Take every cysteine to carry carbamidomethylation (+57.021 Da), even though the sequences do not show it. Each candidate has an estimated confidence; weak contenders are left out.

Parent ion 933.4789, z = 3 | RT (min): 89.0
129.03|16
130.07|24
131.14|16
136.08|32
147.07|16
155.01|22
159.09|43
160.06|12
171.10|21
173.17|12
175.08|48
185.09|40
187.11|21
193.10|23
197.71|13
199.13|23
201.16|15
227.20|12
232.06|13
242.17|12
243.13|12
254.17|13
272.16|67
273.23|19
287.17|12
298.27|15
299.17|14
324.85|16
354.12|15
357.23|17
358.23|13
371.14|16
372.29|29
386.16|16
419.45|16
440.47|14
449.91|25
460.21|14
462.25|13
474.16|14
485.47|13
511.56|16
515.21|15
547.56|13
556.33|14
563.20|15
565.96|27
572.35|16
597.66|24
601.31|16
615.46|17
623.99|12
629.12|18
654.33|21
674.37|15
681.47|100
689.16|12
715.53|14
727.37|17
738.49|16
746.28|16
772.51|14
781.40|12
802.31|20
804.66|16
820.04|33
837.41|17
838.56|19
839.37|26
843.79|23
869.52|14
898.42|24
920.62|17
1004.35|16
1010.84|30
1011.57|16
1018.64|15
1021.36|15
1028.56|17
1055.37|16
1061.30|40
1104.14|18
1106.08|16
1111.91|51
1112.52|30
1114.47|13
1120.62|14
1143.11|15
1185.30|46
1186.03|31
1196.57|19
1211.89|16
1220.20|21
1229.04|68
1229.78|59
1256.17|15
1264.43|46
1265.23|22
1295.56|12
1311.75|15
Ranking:
- SALASFTTAERPWTAGELAHEIGLGGR [very strong, 99%]
Calculated monoisotopic mass: 2797.4147 Da
Mass error: +0.0 ppm
Bond coverage: 10 of 26
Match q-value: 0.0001
From protein: Xenobiotic compound monooxygenase, DszA family (MSMEI_1999, I7FA90)
Taxon: Mycolicibacterium smegmatis
Observed mass: 2797.415 Da
Residues whose order the peaks leave open: S1-L3, A9-A19, H20-E21, I22-G25
Explained peaks: 175.08 [y(1)], 232.06 [y(2)], 254.17 [b(3)-18], 272.16 [b(3)], 572.35 [y(6)], 838.56 [y(8)], 1010.84 [y(19)^2+], 1061.30 [y(20)^2+], 1111.91 [y(21)^2+], 1185.30 [y(22)^2+], 1229.04 [y(23)^2+], 1264.43 [y(24)^2+]

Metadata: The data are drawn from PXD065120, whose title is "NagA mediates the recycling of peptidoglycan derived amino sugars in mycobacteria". The origin of the sample is Mycolicibacterium smegmatis. Conditions of this sample: material: whole cells; medium: Middlebrook 7H9; time: mid-exponential phase (OD600 0.8); genotype: wild type. Digestion enzyme: trypsin. Tandem mass spectra were obtained on Orbitrap Fusion. The fragment scans are low resolution (about ±0.5 m/z).